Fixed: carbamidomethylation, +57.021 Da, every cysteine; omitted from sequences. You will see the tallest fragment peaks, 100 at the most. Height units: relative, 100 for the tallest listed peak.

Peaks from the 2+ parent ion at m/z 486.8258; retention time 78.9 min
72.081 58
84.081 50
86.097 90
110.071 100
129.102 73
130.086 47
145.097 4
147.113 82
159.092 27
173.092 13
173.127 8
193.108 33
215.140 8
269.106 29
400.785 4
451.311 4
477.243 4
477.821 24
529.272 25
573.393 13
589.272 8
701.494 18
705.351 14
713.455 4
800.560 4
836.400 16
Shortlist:
1) ATVKVTLIK (confidence 99%)
Modifications: none; Chemical formula: C45H85N11O12; Mass error: -0.9 ppm; Source protein: Large ribosomal subunit protein uL30 (rpmD, Q88QL7); Stretches of unproven order: V5-L7
Peak assignments: 147.113 -> y1+, 573.393 -> y5+, 701.494 -> y6+, 800.560 -> y7+, 400.785 -> y7++, 451.311 -> y8++, 173.092 -> b2+, 713.455 -> b7+, 129.102 -> y1-H2O+, 130.086 -> y1-NH3+, 145.097 -> a2+, 477.821 -> precursor-H2O++, 215.140 -> int. TL, 72.081 -> Imm-V, 84.081 -> Imm-K-NH3, 86.097 -> Imm-L/I

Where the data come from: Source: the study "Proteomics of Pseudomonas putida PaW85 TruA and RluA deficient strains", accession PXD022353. The analysed material came from Pseudomonas putida KT2440. The protease here was trypsin. For these measurements the instrument was LTQ Orbitrap XL.